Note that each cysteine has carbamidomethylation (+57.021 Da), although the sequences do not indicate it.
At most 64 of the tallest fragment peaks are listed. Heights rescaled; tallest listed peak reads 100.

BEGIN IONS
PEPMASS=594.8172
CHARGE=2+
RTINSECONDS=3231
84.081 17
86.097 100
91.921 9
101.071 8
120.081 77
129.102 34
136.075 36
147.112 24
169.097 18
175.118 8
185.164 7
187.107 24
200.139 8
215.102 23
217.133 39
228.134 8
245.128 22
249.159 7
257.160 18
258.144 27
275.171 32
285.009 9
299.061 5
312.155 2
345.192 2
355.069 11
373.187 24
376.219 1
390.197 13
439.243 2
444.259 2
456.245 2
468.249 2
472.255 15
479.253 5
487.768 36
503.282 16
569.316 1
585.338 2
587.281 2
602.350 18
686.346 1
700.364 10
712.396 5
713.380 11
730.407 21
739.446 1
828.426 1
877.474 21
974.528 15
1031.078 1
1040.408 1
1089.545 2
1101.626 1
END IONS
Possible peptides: {"VDPFQVLDQK": "99%"}
Mods: none
Explained intensity: 85%
Bonds covered: 9 of 9
Measured neutral mass: 1187.620 Da
Residues the ladder does not order: none
Fragment annotation:
84.08	Imm-K-17
86.10	Imm-L/I
101.07	Imm-Q
120.08	Imm-F
129.10	y1-18
147.11	y1
187.11	a2
200.14	internal QV-28
215.10	b2
217.13	internal PF-28
228.13	internal QV
245.13	internal PF
257.16	y2-18
258.14	y2-17
275.17	y2
312.16	b3
373.19	internal PFQ
390.20	y3
439.24	y7^2+
456.25	internal QVLD
472.26	internal PFQV
479.25	y8-17^2+
487.77	y8^2+
503.28	y4
585.34	internal PFQVL
587.28	b5
602.35	y5
686.35	b6
700.36	internal PFQVLD
712.40	y6-18
713.38	y6-17
730.41	y6
877.47	y7
974.53	y8
1089.55	y9

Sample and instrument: For digestion, trypsin was used. MS/MS acquired on Q Exactive HF.